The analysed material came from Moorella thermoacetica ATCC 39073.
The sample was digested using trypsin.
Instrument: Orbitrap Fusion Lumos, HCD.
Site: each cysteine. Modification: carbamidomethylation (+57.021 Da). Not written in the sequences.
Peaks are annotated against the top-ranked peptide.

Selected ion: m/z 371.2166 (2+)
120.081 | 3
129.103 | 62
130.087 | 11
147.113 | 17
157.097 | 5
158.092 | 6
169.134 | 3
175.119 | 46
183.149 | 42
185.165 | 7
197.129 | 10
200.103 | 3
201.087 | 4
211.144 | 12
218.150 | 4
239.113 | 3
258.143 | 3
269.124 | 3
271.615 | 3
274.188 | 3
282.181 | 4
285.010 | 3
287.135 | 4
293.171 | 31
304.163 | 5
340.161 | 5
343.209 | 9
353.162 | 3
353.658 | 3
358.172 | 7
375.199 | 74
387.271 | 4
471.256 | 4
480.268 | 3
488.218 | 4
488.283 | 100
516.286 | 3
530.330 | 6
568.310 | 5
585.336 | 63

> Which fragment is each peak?
129.10 [a2] | 157.10 [b2] | 158.09 [y1-NH3] | 169.13 [internal-VP-CO] | 175.12 [y1] | 183.15 [internal-PL-CO] | 197.13 [internal-VP] | 201.09 [internal-AE] | 211.14 [internal-PL] | 282.18 [internal-PLA] | 287.14 [y2-NH3] | 293.17 [y5++] | 304.16 [y2] | 358.17 [y3-NH3] | 375.20 [y3] | 471.26 [y4-NH3] | 488.28 [y4] | 568.31 [y5-NH3] | 585.34 [y5]

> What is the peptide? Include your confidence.
GVPLAER
How sure: 95%

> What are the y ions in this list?
y1, y2, y3, y4 and y5.

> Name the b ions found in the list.
b2.

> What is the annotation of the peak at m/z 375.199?
Ion: y3. m/z: 375.199. Corresponds to the last 3 residues (AER), charge 1+.